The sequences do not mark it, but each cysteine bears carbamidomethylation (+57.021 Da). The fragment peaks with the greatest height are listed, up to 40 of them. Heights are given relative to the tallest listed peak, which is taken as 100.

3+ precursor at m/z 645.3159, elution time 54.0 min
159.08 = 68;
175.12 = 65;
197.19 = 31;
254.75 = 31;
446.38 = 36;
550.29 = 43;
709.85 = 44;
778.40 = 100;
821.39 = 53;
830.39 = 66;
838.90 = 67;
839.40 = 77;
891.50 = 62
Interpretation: TGVNQQYDHILDIFDR, probability 0.90
PTMs: none | Elemental formula: C85H128N24O28 | Theoretical neutral mass: 1932.9330 Da | Share of listed intensity explained: 74% | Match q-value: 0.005 | Protein match: F-box C protein (fbxc-52, O61206) | Species: Caenorhabditis elegans | Observed mass: 1932.926 Da
Fragment ions: 778.40 (y6), 839.40 (y13²⁺ 13C), 159.08 (b2), 838.90 (y13²⁺), 830.39 (y13-NH3²⁺), 175.12 (y1), 891.50 (y7), 550.29 (y4)

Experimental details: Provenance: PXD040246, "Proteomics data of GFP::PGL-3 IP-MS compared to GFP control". Source species: Caenorhabditis elegans. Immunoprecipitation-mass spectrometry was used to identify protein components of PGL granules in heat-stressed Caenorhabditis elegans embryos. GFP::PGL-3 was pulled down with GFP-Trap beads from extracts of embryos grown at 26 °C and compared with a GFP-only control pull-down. Sample conditions: material: embryos; treatment: heat stress (26 °C); extract: GFP-Trap immunoprecipitation. Digested with trypsin. Acquisition details: instrument Orbitrap Exploris 480, fragmentation HCD.